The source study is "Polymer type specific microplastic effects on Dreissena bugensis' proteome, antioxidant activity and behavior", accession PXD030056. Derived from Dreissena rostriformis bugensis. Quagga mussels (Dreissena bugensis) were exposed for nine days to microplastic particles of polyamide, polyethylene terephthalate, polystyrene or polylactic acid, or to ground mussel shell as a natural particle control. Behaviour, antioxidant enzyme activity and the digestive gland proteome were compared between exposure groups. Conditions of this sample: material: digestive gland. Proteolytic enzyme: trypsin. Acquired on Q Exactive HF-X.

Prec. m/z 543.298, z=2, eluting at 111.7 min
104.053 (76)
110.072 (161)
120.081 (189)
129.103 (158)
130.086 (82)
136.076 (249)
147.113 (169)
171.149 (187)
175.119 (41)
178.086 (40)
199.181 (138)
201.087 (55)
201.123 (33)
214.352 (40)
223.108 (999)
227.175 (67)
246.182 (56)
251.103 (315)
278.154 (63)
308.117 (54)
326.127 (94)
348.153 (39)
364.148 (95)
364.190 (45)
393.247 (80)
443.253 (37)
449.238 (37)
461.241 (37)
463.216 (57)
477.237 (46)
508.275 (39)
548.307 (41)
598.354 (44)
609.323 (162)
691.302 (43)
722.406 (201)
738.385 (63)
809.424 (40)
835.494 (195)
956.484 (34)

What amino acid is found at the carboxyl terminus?
K = lysine.

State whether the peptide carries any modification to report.
No modification to report.

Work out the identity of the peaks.
y1 +K = 147.11, y2 +V = 246.18, y3 +F = 393.25, y4 +D = 508.28, y5 +T = 609.32, y6 +L = 722.41, y7 +L = 835.49, b2 +SY = 251.10, b3 +L = 364.19, y1-H2O = 129.10, y1-NH3 = 130.09, a2 = 223.11, int. LL-CO = 199.18, int. LL = 227.18, int. TDF = 364.15, int. LLTD = 443.25, int. TDFV = 463.22, int. LTDF = 477.24, Imm-F = 120.08, Imm-Y = 136.08

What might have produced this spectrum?
1. SYLLTDFVK [confident]

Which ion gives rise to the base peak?
The ion observed at m/z 223.108 is a2. It represents the first 2 residues (SY), charge 1+, minus CO.